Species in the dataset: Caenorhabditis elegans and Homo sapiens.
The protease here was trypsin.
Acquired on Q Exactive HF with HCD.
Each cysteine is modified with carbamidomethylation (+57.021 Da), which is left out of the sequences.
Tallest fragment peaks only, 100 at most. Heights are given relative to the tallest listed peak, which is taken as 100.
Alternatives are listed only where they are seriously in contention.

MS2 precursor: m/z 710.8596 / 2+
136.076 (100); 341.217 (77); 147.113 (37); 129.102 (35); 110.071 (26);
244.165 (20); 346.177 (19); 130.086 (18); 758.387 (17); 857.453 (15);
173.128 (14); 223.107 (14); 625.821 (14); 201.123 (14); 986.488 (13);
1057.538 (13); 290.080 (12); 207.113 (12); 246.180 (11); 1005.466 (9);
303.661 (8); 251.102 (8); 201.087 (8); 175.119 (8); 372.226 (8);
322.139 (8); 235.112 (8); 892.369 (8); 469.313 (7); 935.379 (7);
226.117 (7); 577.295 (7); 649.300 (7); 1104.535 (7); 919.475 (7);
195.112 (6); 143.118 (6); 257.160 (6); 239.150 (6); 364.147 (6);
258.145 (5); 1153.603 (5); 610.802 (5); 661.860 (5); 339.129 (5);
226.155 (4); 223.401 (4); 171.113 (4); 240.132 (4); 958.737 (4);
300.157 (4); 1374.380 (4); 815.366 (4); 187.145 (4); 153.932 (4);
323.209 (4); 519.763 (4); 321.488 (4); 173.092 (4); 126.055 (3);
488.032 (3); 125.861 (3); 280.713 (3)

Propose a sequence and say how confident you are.
LSYAEVCQ[Deamidated]KPPK (near certain)

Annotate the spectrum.
| m/z | ion |
|---|---|
| 129.102 | y1-H2O |
| 130.086 | y1-NH3 |
| 136.076 | Y immonium |
| 147.113 | y1 |
| 173.092 | int. AE-CO |
| 173.128 | a2 |
| 195.112 | int. PP |
| 201.087 | int. AE |
| 201.123 | b2 |
| 223.107 | int. SY-CO |
| 226.155 | y2-H2O |
| 244.165 | y2 |
| 251.102 | int. SY |
| 258.145 | int. Q[Deamidated]K |
| 290.080 | int. CQ[Deamidated] |
| 300.157 | int. AEV |
| 322.139 | int. SYA |
| 323.209 | y3-H2O |
| 341.217 | y3 |
| 346.177 | b3-H2O |
| 364.147 | int. YAE |
| 469.313 | y4 |
| 610.802 | y10 2+ |
| 758.387 | y6 |
| 857.453 | y7 |
| 935.379 | b8-NH3 |
| 986.488 | y8 |
| 1057.538 | y9 |

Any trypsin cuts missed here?
Zero.

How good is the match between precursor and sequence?
By calculation the m/z is 710.8607, which means an error of -1.5 ppm.

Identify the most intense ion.
m/z 136.076 is assigned as Y immonium, that is, the immonium ion of tyrosine.